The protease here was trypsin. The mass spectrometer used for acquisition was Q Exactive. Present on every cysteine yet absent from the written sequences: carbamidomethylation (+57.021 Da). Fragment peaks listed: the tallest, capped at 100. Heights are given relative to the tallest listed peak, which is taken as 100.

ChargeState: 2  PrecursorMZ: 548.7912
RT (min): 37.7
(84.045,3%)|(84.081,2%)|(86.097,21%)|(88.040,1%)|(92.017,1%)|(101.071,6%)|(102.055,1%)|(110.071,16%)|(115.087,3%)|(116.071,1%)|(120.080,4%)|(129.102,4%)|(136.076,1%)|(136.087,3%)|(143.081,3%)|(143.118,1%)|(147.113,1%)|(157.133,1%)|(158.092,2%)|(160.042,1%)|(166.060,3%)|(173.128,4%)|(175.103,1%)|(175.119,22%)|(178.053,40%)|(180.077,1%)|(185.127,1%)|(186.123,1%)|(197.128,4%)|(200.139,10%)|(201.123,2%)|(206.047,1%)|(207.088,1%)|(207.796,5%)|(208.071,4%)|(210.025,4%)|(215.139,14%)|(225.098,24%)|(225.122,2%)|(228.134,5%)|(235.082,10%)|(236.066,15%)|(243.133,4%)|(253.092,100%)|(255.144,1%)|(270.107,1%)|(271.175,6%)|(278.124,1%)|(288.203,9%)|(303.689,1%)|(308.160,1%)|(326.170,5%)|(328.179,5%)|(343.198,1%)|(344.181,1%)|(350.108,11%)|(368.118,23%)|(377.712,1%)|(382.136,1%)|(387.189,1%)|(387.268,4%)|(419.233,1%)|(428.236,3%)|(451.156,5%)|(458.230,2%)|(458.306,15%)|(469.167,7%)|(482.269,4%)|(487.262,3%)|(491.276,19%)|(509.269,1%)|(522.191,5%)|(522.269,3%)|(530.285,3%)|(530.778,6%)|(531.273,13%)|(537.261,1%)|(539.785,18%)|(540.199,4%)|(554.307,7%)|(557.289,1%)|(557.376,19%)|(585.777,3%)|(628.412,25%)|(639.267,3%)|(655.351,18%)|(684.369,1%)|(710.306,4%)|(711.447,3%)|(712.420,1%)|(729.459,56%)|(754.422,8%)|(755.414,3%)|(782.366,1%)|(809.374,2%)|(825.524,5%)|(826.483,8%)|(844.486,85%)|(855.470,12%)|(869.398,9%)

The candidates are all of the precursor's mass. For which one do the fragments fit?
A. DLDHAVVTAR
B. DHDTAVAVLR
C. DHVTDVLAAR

DHDTAVAVLR, option B. Matched b and y ions stand at 2 for A, 16 for B and 4 for C.

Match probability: 0.99
Explained peaks: {"L/I immonium": 86.10, "a1": 88.04, "H immonium": 110.07, "y1-NH3": 158.09, "y1": 175.12, "a2": 225.10, "b2-H2O": 235.08, "b2": 253.09, "y2-NH3": 271.18, "y2": 288.20, "int(TAVA)": 343.20, "b3-H2O": 350.11, "b3": 368.12, "int(DTAV)": 387.19, "y3": 387.27, "b4-H2O": 451.16, "y4": 458.31, "b4": 469.17, "y9-H2O++": 482.27, "y9++": 491.28, "b5-H2O": 522.19, "precursor-H2O++": 539.79, "b5": 540.20, "y5": 557.38, "y6": 628.41, "b6": 639.27, "b7": 710.31, "y7-H2O": 711.45, "y7": 729.46, "b8": 809.37, "y8-H2O": 826.48, "y8": 844.49}
Looks chimeric with: ELTVTHEIR (2+), giving b2 243.13, b3 344.18, y4 554.31, y5 655.35, y6 754.42, y7 855.47